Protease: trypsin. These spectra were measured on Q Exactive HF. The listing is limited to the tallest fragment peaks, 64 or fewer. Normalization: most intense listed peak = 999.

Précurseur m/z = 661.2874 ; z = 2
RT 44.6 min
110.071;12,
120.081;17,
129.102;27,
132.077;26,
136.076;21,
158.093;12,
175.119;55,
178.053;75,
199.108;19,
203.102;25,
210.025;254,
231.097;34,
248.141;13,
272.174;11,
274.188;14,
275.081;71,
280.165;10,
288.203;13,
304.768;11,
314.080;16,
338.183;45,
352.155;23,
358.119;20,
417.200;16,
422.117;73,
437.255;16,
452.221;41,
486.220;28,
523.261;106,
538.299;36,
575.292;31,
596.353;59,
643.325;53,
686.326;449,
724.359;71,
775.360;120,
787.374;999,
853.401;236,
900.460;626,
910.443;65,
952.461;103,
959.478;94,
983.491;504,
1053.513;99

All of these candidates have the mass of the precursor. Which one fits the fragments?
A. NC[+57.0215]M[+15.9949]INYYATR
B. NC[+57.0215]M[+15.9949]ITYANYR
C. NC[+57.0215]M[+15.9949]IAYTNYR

B, which is NC[+57.0215]M[+15.9949]ITYANYR.

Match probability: 99%
Matched peaks: 787.374 = y6; 900.460 = y7; 983.491 = y8-CH4SO; 686.326 = y5; 523.261 = y4; 422.117 = b3; 275.081 = b2; 175.119 = y1; 338.183 = y2; 452.221 = y3; 136.076 = imm. Y; 358.119 = b3-CH4SO; 158.093 = y1-NH3